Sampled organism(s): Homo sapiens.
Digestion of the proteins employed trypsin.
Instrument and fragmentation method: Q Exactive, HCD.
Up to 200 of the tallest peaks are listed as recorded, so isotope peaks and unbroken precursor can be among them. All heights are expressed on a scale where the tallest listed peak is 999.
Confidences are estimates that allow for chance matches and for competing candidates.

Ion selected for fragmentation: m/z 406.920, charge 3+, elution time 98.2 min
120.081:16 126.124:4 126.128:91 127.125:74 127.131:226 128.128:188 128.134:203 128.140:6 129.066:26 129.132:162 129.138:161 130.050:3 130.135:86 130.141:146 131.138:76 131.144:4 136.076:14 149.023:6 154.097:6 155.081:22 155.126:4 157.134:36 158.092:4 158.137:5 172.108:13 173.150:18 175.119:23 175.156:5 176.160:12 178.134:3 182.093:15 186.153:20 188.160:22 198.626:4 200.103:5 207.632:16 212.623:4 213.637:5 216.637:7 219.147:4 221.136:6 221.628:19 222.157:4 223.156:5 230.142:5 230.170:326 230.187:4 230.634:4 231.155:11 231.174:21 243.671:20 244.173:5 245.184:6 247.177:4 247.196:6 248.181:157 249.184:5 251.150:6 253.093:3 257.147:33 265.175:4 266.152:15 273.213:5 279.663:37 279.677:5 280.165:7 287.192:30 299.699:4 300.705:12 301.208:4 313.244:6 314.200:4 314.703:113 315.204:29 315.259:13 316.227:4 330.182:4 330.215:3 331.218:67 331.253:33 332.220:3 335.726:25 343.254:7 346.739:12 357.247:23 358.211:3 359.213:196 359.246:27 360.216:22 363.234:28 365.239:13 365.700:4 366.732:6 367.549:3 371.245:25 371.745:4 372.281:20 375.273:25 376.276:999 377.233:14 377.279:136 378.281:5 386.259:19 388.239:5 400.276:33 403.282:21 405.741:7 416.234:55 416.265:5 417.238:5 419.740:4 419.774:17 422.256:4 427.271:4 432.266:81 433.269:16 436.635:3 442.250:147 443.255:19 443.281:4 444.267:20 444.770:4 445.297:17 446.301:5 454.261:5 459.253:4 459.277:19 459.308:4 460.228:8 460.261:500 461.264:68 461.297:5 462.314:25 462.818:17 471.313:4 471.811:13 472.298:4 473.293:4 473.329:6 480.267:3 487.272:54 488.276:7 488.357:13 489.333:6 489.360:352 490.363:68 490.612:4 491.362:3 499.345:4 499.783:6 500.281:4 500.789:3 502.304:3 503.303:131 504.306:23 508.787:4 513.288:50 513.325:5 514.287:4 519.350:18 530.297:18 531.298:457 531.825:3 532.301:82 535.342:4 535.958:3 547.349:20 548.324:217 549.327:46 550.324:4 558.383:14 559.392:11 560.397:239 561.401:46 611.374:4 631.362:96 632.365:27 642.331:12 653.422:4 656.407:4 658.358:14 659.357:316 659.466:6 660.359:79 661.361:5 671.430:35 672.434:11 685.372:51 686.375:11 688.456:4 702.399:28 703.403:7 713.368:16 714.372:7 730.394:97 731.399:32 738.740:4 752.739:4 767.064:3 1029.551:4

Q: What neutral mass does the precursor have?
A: The m/z less the proton mass (1.00728), all multiplied by 3, is 1217.738 Da.

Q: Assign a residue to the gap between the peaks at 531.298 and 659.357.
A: It works out to 128.059, which fits glutamine (Q) (residue mass 128.059).

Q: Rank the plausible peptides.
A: {"(+229.16)-ETAQALK(+229.16)": "85%", "(+229.16)-ETAQAIK(+229.16)": "15%"}
Leucine and isoleucine cannot be told apart here.

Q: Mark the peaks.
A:
reporter ion: 126.12
reporter ion: 126.13
reporter ion: 127.13
reporter ion: 127.13
reporter ion: 128.13
reporter ion: 128.13
reporter ion: 128.14
reporter ion: 129.13
reporter ion: 129.14
reporter ion: 130.14
reporter ion: 130.14
reporter ion: 131.14
reporter ion: 131.14
internal AQ-CO: 172.11
internal AQ: 200.10
cleaved tag: 230.17
y(2)++: 245.18
a(1)+: 331.22
a(1)+ 13C: 332.22
b(1)+: 359.21
y(1)-NH3+: 359.25
b(1)+ 13C: 360.22
y(1)+: 376.28
y(1)+ 13C: 377.28
y(1)+ 13C2: 378.28
y(6)-NH3++: 422.26
a(2)+: 432.27
a(2)+ 13C: 433.27
b(2)-H2O+: 442.25
b(2)-H2O+ 13C: 443.26
b(2)+: 460.26
b(2)+ 13C: 461.26
y(2)+: 489.36
y(2)+ 13C: 490.36
y(2)+ 13C2: 491.36
a(3)+: 503.30
a(3)+ 13C: 504.31
b(3)-H2O+: 513.29
b(3)-H2O+ 13C: 514.29
b(3)+: 531.30
b(3)+ 13C: 532.30
y(3)+: 560.40
y(3)+ 13C: 561.40
a(4)+: 631.36
a(4)+ 13C: 632.37
b(4)-NH3+: 642.33
b(4)+: 659.36
b(4)+ 13C: 660.36
b(4)+ 13C2: 661.36
y(4)-NH3+: 671.43
y(4)-NH3+ 13C: 672.43
y(4)+: 688.46
a(5)+: 702.40
a(5)+ 13C: 703.40
b(5)-NH3+: 713.37
b(5)-NH3+ 13C: 714.37
b(5)+: 730.39
b(5)+ 13C: 731.40

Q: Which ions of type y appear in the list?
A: y1, y2, y3 and y4.